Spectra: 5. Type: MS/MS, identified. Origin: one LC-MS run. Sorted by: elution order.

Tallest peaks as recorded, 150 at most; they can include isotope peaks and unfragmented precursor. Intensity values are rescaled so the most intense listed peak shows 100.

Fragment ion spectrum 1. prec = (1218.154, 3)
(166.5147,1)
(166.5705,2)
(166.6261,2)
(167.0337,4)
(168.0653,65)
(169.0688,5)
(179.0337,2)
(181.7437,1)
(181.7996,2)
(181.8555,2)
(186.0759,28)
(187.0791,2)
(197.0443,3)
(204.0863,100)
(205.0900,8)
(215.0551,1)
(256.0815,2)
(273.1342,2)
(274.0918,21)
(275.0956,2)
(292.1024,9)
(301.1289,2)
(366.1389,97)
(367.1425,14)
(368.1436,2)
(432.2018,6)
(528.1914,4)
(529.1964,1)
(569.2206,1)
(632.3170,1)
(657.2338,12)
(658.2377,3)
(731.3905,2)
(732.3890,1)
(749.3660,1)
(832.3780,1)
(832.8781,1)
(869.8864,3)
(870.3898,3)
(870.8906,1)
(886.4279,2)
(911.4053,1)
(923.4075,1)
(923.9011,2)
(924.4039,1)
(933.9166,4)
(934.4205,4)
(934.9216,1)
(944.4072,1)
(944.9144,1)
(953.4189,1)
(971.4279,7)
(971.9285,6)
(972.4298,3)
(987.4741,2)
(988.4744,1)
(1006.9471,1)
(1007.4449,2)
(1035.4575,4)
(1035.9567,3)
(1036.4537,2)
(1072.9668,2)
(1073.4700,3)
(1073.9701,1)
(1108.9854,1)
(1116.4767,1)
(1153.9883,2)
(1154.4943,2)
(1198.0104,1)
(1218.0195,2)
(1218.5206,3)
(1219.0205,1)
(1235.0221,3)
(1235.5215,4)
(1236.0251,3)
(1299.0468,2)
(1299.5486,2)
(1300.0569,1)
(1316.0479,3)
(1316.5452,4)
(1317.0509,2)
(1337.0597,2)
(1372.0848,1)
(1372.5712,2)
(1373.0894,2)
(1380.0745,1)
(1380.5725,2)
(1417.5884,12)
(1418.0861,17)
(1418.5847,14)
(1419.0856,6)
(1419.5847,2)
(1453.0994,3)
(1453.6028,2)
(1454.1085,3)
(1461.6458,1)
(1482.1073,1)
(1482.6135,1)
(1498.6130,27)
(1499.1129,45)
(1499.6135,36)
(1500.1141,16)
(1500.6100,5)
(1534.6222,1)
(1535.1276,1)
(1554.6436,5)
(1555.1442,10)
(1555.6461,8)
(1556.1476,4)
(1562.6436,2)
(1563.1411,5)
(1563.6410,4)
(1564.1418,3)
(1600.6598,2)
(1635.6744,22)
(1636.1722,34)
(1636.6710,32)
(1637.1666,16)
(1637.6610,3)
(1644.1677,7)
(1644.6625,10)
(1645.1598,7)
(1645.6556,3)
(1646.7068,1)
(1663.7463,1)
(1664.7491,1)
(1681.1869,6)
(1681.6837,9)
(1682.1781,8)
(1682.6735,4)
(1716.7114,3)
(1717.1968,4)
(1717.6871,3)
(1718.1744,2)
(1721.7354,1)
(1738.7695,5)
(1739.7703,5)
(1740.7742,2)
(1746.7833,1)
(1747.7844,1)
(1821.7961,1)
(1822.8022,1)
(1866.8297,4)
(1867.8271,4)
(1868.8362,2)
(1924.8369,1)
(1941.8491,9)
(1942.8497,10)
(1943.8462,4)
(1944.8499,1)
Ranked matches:
1. HYTNSSQDVTVPC[+57.0215]R plus an N-glycan near 1988 Da; its composition is open, taking the precursor as the M+1 isotope peak - 90%
Explained peaks: 168.07 HexNAc-2H2O, 169.07 HexNAc-2H2O 13C, 186.08 HexNAc-H2O, 187.08 HexNAc-H2O 13C, 204.09 HexNAc, 205.09 HexNAc 13C, 273.13 a2, 301.13 b2, 366.14 HexHexNAc, 367.14 HexHexNAc 13C, 368.14 HexHexNAc 13C2, 432.20 y3, 528.19 Hex2HexNAc, 529.20 Hex2HexNAc 13C, 632.32 y5, 731.39 y6, 732.39 y6 13C, 832.38 Y0^2, 832.88 Y0^2 13C, 933.92 Y1^2, 934.42 Y1^2 13C, 934.92 Y1^2 13C2, 1035.46 Y2^2, 1035.96 Y2^2 13C, 1036.45 Y2^2 13C2, 1116.48 b10-NH3, 1663.75 Y0, 1664.75 Y0 13C, 1866.83 Y1, 1867.83 Y1 13C, 1868.84 Y1 13C2

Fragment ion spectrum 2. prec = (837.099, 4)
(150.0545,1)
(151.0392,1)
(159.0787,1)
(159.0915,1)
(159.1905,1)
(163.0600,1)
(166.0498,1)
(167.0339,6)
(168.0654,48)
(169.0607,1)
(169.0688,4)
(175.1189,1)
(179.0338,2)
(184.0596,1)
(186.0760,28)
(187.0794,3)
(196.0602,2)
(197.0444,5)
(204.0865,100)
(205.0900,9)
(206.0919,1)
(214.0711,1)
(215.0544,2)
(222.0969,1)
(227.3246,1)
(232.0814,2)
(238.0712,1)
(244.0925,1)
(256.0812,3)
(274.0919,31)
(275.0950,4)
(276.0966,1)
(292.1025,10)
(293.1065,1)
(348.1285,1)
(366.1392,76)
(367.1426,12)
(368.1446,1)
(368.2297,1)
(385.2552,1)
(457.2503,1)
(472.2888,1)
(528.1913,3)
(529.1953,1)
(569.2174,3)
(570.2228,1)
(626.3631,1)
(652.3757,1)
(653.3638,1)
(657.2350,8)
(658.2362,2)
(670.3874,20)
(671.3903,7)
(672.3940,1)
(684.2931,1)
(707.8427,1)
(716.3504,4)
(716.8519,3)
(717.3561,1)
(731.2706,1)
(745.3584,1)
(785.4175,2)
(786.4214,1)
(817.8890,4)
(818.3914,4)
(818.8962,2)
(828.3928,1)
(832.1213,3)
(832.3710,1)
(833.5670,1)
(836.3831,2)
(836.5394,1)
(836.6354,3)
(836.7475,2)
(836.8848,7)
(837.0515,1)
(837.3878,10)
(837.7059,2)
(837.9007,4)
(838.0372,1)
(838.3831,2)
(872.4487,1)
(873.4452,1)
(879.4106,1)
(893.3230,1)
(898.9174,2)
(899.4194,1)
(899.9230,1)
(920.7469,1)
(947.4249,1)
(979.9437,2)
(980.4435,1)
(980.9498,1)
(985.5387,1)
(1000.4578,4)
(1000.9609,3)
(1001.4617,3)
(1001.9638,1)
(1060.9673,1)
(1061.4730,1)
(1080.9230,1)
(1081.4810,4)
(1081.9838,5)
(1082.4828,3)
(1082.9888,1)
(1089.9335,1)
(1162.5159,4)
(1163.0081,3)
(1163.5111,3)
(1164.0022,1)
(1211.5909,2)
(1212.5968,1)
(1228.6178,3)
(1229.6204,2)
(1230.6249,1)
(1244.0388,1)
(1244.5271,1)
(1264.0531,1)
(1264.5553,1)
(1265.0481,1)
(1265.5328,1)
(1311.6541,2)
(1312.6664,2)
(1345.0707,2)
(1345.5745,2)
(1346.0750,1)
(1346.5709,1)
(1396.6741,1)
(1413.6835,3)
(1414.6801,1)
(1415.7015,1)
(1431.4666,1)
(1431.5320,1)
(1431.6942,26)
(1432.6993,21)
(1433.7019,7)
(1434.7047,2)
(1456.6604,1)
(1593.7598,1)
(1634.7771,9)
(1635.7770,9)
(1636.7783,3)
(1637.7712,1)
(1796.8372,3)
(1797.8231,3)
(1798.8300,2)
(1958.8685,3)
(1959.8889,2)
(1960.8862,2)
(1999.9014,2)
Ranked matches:
1. EN[+2116.7564]ISDPTSPLR - 90%
Modified residues: an N-glycan of composition HexNAc5Hex5NeuAc1 on N2 | Calculated mass: 3344.3659 Da | Bond coverage: 5 of 10 | Residues whose order the peaks leave open: E1-I3, P6-S8, P9-L10
Explained peaks: 168.07 HexNAc-2H2O, 169.07 HexNAc-2H2O 13C, 175.12 y1, 186.08 HexNAc-H2O, 187.08 HexNAc-H2O 13C, 204.09 HexNAc, 205.09 HexNAc 13C, 206.09 HexNAc 13C2, 274.09 NeuAc-H2O, 275.10 NeuAc-H2O 13C, 276.10 NeuAc-H2O 13C2, 292.10 NeuAc, 293.11 NeuAc 13C, 366.14 HexHexNAc, 367.14 HexHexNAc 13C, 368.14 HexHexNAc 13C2, 385.26 y3, 528.19 Hex2HexNAc, 529.20 Hex2HexNAc 13C, 657.24 HexHexNAcNeuAc, 658.24 HexHexNAcNeuAc 13C, 670.39 y6, 671.39 y6 13C, 672.39 y6 13C2, 716.35 Y1^2, 716.85 Y1^2 13C, 717.36 Y1^2 13C2, 785.42 y7, 786.42 y7 13C, 817.89 Y2^2, 818.39 Y2^2 13C, 818.90 Y2^2 13C2, 872.45 y8, 873.45 y8 13C, 898.92 Y3^2, 899.42 Y3^2 13C, 899.92 Y3^2 13C2, 979.94 Y4^2, 980.44 Y4^2 13C, 980.95 Y4^2 13C2, 1228.62 Y0, 1229.62 Y0 13C, 1230.62 Y0 13C2, 1431.69 Y1, 1432.70 Y1 13C, 1433.70 Y1 13C2, 1434.70 Y1 13C3, 1634.78 Y2, 1635.78 Y2 13C, 1636.78 Y2 13C2, 1637.77 Y2 13C3, 1796.84 Y3, 1958.87 Y4

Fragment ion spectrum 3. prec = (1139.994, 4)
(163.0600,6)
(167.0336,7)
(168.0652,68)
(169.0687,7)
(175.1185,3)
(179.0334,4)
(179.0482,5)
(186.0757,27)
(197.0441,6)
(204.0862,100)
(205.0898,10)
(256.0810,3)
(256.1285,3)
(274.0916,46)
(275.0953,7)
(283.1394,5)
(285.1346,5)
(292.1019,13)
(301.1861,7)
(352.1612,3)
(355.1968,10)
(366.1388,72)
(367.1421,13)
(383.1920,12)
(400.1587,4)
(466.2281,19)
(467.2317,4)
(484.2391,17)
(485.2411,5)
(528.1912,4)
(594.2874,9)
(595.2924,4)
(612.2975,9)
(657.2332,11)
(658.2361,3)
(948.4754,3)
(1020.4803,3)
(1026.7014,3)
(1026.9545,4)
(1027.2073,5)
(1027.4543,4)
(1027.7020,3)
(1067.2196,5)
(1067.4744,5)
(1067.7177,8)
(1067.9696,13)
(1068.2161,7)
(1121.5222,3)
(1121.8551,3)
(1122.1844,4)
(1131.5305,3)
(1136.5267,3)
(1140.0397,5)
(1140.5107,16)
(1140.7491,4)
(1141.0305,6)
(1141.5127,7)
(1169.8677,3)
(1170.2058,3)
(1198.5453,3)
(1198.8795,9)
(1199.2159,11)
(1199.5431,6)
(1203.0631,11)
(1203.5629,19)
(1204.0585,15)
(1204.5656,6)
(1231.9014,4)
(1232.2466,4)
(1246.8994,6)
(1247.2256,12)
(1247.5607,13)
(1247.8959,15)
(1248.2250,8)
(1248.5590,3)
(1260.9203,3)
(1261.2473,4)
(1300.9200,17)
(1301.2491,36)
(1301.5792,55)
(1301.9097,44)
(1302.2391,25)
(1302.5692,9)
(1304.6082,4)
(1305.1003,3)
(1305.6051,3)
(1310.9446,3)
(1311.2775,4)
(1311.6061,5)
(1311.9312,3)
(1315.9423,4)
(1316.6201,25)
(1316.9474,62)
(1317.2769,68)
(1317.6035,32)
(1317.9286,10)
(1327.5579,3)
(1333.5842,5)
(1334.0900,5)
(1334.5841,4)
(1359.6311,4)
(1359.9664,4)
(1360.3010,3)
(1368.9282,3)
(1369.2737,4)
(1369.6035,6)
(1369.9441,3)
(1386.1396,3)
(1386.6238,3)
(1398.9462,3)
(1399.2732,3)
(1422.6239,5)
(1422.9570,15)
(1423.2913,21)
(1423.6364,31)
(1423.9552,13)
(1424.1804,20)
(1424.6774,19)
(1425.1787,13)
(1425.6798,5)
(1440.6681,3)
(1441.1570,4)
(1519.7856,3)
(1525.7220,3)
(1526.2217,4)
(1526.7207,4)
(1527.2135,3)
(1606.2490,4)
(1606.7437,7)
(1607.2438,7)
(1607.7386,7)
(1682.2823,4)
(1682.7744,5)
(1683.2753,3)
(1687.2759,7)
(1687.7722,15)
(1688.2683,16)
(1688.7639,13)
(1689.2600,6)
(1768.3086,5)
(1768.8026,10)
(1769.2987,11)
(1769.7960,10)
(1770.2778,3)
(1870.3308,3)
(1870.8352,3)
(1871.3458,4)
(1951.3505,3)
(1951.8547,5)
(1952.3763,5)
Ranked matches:
1. FHDVSESTHWTPFLN[+1913.6770]ASVHYIR - 90%
Modified residues: an N-glycan of composition HexNAc4Hex5NeuAc1 on N15 | Calculated mass: 4555.9436 Da | Bond coverage: 4 of 21 | Residues whose order the peaks leave open: F1-H2, V4-T11, P12-I21
Explained peaks: 168.07 HexNAc-2H2O, 169.07 HexNAc-2H2O 13C, 175.12 y1, 186.08 HexNAc-H2O, 204.09 HexNAc, 205.09 HexNAc 13C, 274.09 NeuAc-H2O, 275.10 NeuAc-H2O 13C, 285.13 b2, 292.10 NeuAc, 352.16 internal-HDV, 366.14 HexHexNAc, 367.14 HexHexNAc 13C, 400.16 b3, 528.19 Hex2HexNAc, 657.23 HexHexNAcNeuAc, 658.24 HexHexNAcNeuAc 13C, 1327.56 b11, 1606.25 Y3^2, 1606.74 Y3^2 13C, 1607.24 Y3^2 13C2, 1607.74 Y3^2 13C3, 1687.28 Y4^2, 1687.77 Y4^2 13C, 1688.27 Y4^2 13C2, 1688.76 Y4^2 13C3, 1768.31 Y5^2, 1768.80 Y5^2 13C, 1769.30 Y5^2 13C2, 1769.80 Y5^2 13C3

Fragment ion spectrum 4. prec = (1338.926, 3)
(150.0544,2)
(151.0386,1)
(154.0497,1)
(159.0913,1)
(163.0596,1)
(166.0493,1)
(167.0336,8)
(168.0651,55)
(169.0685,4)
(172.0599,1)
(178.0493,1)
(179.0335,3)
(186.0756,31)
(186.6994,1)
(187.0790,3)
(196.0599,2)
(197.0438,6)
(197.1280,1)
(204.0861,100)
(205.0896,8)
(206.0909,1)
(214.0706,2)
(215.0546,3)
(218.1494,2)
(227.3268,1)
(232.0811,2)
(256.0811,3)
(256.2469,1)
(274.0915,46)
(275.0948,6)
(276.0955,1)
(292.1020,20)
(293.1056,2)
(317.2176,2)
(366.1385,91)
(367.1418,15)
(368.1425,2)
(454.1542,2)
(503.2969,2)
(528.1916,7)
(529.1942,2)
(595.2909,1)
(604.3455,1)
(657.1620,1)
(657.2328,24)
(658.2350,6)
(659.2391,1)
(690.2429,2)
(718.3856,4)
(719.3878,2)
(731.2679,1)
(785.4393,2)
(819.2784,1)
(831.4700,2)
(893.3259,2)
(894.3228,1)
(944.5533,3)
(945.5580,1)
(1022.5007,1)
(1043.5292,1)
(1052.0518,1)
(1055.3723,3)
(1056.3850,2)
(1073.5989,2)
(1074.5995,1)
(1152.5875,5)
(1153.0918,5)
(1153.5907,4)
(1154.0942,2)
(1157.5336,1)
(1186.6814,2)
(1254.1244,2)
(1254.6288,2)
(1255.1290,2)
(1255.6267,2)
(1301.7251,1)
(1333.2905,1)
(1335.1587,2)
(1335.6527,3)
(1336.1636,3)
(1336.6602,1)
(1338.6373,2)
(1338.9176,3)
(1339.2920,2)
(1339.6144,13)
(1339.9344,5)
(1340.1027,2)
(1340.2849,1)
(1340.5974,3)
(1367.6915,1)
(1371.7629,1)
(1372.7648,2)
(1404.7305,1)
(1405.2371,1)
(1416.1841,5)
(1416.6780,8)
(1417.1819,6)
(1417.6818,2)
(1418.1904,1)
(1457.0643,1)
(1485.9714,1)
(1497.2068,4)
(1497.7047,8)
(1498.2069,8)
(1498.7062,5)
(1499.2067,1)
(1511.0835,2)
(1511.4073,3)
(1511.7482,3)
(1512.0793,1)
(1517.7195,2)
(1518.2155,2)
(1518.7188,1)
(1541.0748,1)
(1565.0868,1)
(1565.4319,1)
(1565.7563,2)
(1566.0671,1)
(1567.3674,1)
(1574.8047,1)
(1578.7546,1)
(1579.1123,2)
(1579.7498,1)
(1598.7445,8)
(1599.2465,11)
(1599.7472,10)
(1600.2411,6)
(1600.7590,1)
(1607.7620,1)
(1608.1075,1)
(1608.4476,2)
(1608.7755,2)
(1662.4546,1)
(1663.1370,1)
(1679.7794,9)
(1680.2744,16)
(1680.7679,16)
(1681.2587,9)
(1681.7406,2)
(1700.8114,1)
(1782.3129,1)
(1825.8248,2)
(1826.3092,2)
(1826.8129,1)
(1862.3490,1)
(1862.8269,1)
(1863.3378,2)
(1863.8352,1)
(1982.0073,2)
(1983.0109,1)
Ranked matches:
1. VLSN[+1913.6770]NSDANLELINTWVAK - 90%
Modified residues: an N-glycan of composition HexNAc4Hex5NeuAc1 on N4 | Calculated mass: 4013.7622 Da | Bond coverage: 9 of 18 | Residues whose order the peaks leave open: V1-D7, A8-N9, N14-T15, A18-K19
Explained peaks: 159.09 W immonium, 168.07 HexNAc-2H2O, 169.07 HexNAc-2H2O 13C, 186.08 HexNAc-H2O, 187.08 HexNAc-H2O 13C, 204.09 HexNAc, 205.09 HexNAc 13C, 206.09 HexNAc 13C2, 218.15 y2, 274.09 NeuAc-H2O, 275.09 NeuAc-H2O 13C, 276.10 NeuAc-H2O 13C2, 292.10 NeuAc, 293.11 NeuAc 13C, 317.22 y3, 366.14 HexHexNAc, 367.14 HexHexNAc 13C, 368.14 HexHexNAc 13C2, 503.30 y4, 528.19 Hex2HexNAc, 529.19 Hex2HexNAc 13C, 657.23 HexHexNAcNeuAc, 658.24 HexHexNAcNeuAc 13C, 659.24 HexHexNAcNeuAc 13C2, 718.39 y6, 719.39 y6 13C, 831.47 y7, 944.55 y8, 945.56 y8 13C, 1073.60 y9, 1074.60 y9 13C, 1152.59 Y1^2, 1153.09 Y1^2 13C, 1153.59 Y1^2 13C2, 1154.09 Y1^2 13C3, 1186.68 y10, 1254.12 Y2^2, 1254.63 Y2^2 13C, 1255.13 Y2^2 13C2, 1255.63 Y2^2 13C3, 1335.16 Y3^2, 1335.65 Y3^2 13C, 1336.16 Y3^2 13C2, 1336.66 Y3^2 13C3, 1338.92 parent^3, 1371.76 y12, 1372.76 y12 13C, 1416.18 Y4^2, 1416.68 Y4^2 13C, 1417.18 Y4^2 13C2, 1417.68 Y4^2 13C3, 1497.21 Y5^2, 1497.70 Y5^2 13C, 1498.21 Y5^2 13C2, 1498.71 Y5^2 13C3

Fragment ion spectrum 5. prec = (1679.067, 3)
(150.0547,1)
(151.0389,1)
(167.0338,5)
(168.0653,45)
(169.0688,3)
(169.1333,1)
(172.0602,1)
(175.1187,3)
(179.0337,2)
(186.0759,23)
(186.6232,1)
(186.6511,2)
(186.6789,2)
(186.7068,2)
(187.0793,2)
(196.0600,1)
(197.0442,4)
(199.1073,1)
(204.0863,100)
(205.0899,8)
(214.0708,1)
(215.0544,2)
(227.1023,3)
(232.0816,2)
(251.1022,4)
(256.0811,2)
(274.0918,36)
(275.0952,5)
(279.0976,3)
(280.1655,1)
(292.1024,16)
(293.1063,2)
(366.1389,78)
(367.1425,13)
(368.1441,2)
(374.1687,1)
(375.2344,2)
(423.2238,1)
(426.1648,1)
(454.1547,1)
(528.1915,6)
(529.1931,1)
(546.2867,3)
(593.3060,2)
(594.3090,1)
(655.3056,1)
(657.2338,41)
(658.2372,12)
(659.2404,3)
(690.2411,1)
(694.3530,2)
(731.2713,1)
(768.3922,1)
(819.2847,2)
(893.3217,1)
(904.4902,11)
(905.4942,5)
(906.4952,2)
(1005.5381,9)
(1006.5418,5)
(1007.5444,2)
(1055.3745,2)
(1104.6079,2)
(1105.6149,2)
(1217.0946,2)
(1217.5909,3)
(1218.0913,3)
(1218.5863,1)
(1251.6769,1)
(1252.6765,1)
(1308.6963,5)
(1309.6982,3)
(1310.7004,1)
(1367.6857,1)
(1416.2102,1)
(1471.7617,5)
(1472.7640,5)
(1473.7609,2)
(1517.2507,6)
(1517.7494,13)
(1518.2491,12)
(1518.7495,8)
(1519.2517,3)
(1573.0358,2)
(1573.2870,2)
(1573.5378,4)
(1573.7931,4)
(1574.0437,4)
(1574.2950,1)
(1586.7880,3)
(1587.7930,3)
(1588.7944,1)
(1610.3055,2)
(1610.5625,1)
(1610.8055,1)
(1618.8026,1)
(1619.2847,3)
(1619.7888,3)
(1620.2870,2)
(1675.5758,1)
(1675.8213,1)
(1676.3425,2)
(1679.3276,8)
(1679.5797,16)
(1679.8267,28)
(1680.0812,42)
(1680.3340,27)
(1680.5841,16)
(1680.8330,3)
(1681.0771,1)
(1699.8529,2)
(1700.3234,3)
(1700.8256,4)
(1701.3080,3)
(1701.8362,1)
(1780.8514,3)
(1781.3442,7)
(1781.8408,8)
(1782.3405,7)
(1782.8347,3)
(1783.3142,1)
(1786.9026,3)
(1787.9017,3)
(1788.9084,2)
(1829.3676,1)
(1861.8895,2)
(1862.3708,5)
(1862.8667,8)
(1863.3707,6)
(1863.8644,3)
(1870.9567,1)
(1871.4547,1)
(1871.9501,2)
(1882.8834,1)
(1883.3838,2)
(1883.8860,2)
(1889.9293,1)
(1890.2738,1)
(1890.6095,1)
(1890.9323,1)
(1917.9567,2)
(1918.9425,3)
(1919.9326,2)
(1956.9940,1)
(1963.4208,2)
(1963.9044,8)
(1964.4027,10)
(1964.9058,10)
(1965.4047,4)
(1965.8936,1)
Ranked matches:
1. AN[+2204.7724]LSSQALQMSLDYGFVTPLTSMSIR - 90%
Modified residues: an N-glycan of composition HexNAc4Hex5NeuAc2 on N2 | Calculated mass: 5034.1765 Da | Bond coverage: 13 of 25 | Residues whose order the peaks leave open: A1-Q9, S11-L12, P19-L20, S22-M23, S24-I25
Explained peaks: 168.07 HexNAc-2H2O, 169.07 HexNAc-2H2O 13C, 175.12 y1, 186.08 HexNAc-H2O, 199.11 internal-TP, 204.09 HexNAc, 205.09 HexNAc 13C, 251.10 internal-DY-CO, 274.09 NeuAc-H2O, 275.10 NeuAc-H2O 13C, 279.10 internal-DY, 292.10 NeuAc, 293.11 NeuAc 13C, 366.14 HexHexNAc, 367.14 HexHexNAc 13C, 368.14 HexHexNAc 13C2, 374.17 internal-SSQA, 375.23 y3, 528.19 Hex2HexNAc, 529.19 Hex2HexNAc 13C, 593.31 y5, 594.31 y5 13C, 655.31 b7-NH3, 657.23 HexHexNAcNeuAc, 658.24 HexHexNAcNeuAc 13C, 659.24 HexHexNAcNeuAc 13C2, 694.35 y6, 768.39 b8-NH3, 904.49 y8, 905.49 y8 13C, 906.50 y8 13C2, 1005.54 y9, 1006.54 y9 13C, 1007.54 y9 13C2, 1104.61 y10, 1105.61 y10 13C, 1251.68 y11, 1252.68 y11 13C, 1308.70 y12, 1309.70 y12 13C, 1310.70 y12 13C2, 1471.76 y13, 1472.76 y13 13C, 1473.76 y13 13C2, 1517.25 Y1^2, 1517.75 Y1^2 13C, 1518.25 Y1^2 13C2, 1518.75 Y1^2 13C3, 1586.79 y14, 1587.79 y14 13C, 1588.79 y14 13C2, 1780.85 Y4^2, 1781.34 Y4^2 13C, 1781.84 Y4^2 13C2, 1782.34 Y4^2 13C3, 1786.90 y16, 1787.90 y16 13C, 1788.91 y16 13C2, 1917.96 y17

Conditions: Tissue samples come in paired C and N pieces from nine donors (G2–G10), possibly cancer and adjacent normal tissue. Plasma and RB samples were processed in triplicate with additional pretreatment variants (SMSC, RPR). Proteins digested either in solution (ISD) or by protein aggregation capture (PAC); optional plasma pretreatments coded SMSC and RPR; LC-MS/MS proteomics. Conditions of this sample: material: plasma. Proteins were digested with trypsin. Tandem mass spectra were obtained by HCD.